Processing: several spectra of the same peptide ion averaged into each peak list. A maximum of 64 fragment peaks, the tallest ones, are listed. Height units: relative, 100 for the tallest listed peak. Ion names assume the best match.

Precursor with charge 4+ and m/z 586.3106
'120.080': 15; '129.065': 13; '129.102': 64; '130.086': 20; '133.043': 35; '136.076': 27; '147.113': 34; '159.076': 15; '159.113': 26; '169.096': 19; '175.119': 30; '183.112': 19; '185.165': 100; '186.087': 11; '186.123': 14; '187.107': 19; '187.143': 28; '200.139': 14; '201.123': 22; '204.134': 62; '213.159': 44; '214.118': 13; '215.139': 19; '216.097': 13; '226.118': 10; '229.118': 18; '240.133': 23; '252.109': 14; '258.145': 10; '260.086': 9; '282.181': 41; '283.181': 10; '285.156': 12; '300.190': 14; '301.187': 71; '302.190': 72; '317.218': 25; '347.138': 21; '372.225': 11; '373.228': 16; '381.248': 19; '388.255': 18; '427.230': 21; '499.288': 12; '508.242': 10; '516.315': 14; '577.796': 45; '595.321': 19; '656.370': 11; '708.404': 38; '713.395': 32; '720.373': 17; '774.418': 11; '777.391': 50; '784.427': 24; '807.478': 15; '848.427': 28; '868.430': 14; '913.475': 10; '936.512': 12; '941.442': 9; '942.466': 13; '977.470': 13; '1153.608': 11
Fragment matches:
m/z 147.113: y1 +K
m/z 204.134: y2 +G
m/z 317.218: y3 +L
m/z 159.113: y3^2
m/z 388.255: y4 +A
m/z 516.315: y5 +Q
m/z 720.373: y7 +GM[Oxidation]
m/z 777.391: y8 +G
m/z 848.427: y9 +A
m/z 977.470: y10 +E
m/z 595.321: y12^2 +IV
m/z 213.159: b2 +VL
m/z 300.190: b3 +S
m/z 1153.608: b11
m/z 129.102: y1-H2O
m/z 130.086: y1-NH3
m/z 186.123: y2-H2O
m/z 187.107: y2-NH3
m/z 499.288: y5-NH3
m/z 656.370: y7-CH4SO
m/z 713.395: y8-CH4SO
m/z 784.427: y9-CH4SO
m/z 913.475: y10-CH4SO
m/z 282.181: b3-H2O
m/z 381.248: b4-H2O
m/z 774.418: b15-H2O^2
m/z 185.165: a2
m/z 129.065: int. AG
m/z 169.096: int. PA
m/z 183.112: int. LS-H2O
m/z 186.087: int. AGG
m/z 201.123: int. LS
m/z 229.118: int. VE
m/z 347.138: int. SVC[Carbamidomethyl]
m/z 427.230: int. PSNK
m/z 133.043: immonium C(cam)
m/z 283.181: b3-H2O iso1
Best hit: VLSVC[Carbamidomethyl]PSNKPAIVEAGGM[Oxidation]QALGK, firm, 99%
Calculated mass: 2341.2134 Da

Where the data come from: This one is from Homo sapiens. Precursor fragmentation: HCD.